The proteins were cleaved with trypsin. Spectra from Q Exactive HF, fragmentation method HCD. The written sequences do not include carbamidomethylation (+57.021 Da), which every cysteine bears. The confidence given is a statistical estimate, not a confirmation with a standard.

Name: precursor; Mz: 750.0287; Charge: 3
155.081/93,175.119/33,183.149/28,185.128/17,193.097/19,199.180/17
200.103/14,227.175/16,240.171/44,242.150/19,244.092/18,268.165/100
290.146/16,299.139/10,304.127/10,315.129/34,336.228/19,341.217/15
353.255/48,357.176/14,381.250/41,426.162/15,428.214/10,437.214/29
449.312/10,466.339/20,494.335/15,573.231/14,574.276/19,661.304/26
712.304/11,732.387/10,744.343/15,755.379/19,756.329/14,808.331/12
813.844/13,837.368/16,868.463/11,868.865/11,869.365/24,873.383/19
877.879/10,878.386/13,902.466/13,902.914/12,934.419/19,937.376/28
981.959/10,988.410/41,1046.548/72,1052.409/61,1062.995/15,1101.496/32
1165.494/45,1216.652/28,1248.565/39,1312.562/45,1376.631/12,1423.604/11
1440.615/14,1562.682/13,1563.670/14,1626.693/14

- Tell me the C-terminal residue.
  Arginine, written R.

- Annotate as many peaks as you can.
  175.119 (y1 +R), 290.146 (y2 +D), 437.214 (y3 +F), 574.276 (y4 +H), 661.304 (y5 +S), 808.331 (y6 +M[+15.9949]), 937.376 (y7 +E), 1052.409 (y8 +D), 1165.494 (y9 +L), 1312.562 (y10 +F), 1440.615 (y11 +Q), 756.329 (y12++ +A), 1626.693 (y13 +D), 813.844 (y13++), 877.879 (y14++ +Q), 934.419 (y15++ +L), 155.081 (b2 +GP), 268.165 (b3 +I), 381.250 (b4 +L), 494.335 (b5 +L), 873.383 (y7-CH4SO), 988.410 (y8-CH4SO), 1101.496 (y9-CH4SO), 1248.565 (y10-CH4SO), 1376.631 (y11-CH4SO), 1423.604 (y11-NH3), 712.304 (y11-NH3++), 1562.682 (y13-CH4SO), 868.865 (y14-H2O++), 869.365 (y14-NH3++), 981.959 (y16-H2O++), 240.171 (a3), 353.255 (a4), 466.339 (a5), 744.343 (p-NH3+++), 199.180 (internal IL-CO), 200.103 (internal AQ), 227.175 (internal IL), 242.150 (internal LQ), 244.092 (internal QD), 315.129 (internal QDA), 357.176 (internal LQD), 428.214 (internal LQDA), 878.386 (y14++ M+1)

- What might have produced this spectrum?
  GPILLQDAQFLDEM[+15.9949]SHFDR
Confidence: 0.99
Likely co-fragmented peptide: IAVGIGSGIDISELR, charge 2, m/z 750.42; its peaks: 185.128 (b2), 341.217 (b4), 732.387 (y6), 1046.548 (y10), 1216.652 (y12)